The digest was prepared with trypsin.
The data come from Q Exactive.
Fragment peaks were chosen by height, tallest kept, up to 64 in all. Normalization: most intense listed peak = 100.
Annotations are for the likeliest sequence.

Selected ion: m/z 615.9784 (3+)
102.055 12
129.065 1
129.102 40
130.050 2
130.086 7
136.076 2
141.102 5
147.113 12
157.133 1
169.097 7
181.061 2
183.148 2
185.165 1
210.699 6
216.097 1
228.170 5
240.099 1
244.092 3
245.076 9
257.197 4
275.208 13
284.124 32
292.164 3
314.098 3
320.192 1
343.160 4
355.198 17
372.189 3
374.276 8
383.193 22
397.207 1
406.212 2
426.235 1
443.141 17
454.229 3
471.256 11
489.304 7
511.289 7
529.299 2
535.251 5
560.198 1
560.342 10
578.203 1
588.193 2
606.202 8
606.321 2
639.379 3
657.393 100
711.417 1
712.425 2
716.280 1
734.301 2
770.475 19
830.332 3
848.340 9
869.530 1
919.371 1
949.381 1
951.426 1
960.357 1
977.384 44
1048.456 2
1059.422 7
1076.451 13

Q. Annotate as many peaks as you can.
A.
102.055  E immonium
129.102  y1-H2O
130.086  y1-NH3
136.076  Y immonium
141.102  internal PA-CO
147.113  y1
169.097  internal PA
181.061  b2-H2O
216.097  internal NE-CO
228.170  internal VK
244.092  internal NE
245.076  internal DE
257.197  y2-H2O
275.208  y2
284.124  internal PAD
292.164  internal YK
314.098  b3
320.192  y6-H2O^2+
343.160  internal NEV
372.189  internal KNE
374.276  y3
383.193  internal PADV
397.207  internal LPAD
443.141  b4
471.256  internal KNEV
489.304  y4
511.289  internal PADVK
535.251  internal EYKN
560.342  y5
588.193  b5-H2O
606.202  b5
639.379  y6-H2O
657.393  y6
716.280  b6-H2O
734.301  b6
770.475  y7
830.332  b7-H2O
848.340  b7
960.357  b8-NH3
977.384  b8
1048.456  a9
1059.422  b9-NH3
1076.451  b9

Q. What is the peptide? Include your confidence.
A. [Gln->pyro-Glu]-QSDEYKNEVLPADVKK (prob. 0.99)

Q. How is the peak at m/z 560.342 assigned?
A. m/z 560.342: y5, the last 5 residues (ADVKK), charge 1+.